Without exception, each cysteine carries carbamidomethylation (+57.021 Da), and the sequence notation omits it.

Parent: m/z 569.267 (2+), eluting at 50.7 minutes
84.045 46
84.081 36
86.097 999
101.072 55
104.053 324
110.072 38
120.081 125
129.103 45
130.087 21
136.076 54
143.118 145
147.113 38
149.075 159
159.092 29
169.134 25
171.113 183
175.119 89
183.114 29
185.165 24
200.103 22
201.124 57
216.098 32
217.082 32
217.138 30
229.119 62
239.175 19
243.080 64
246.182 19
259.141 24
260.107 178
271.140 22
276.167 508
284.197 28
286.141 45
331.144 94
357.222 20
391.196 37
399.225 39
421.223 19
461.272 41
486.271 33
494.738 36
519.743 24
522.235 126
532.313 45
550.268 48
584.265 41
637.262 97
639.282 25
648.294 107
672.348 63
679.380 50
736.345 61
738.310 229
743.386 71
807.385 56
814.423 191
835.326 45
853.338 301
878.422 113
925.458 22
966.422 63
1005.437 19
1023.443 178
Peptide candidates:
1. MQAAWEM(ox)VR: good, 90%
Chemical formula: C48H76N14O14S2; Explained intensity: 27%; Bonds covered: 6 of 8; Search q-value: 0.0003; Species: Segatella baroniae; Observed mass: 1136.519 Da; Residues the ladder does not order: M1-Q2, M7-V8
Fragment ions: 84.045 [Imm-E-H2O]; 101.072 [Imm-Q]; 104.053 [Imm-M]; 159.092 [Imm-W]; 175.119 [y1+]; 243.080 [b2-NH3+]; 260.107 [b2+]; 331.144 [b3+]; 421.223 [y3+]; 486.271 [y4-CH4SO+]; 494.738 [y8-H2O++]; 550.268 [y4+]; 672.348 [y5-CH4SO+]; 736.345 [y5+]; 743.386 [y6-CH4SO+]; 807.385 [y6+]; 814.423 [y7-CH4SO+]; 878.422 [y7+]

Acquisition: Species: Segatella baroniae B14. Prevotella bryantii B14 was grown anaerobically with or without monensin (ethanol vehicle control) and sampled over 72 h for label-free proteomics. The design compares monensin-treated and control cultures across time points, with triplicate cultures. Proteins were subjected to digestion with trypsin. Fragmentation was carried out by HCD, with Q Exactive HF as the instrument.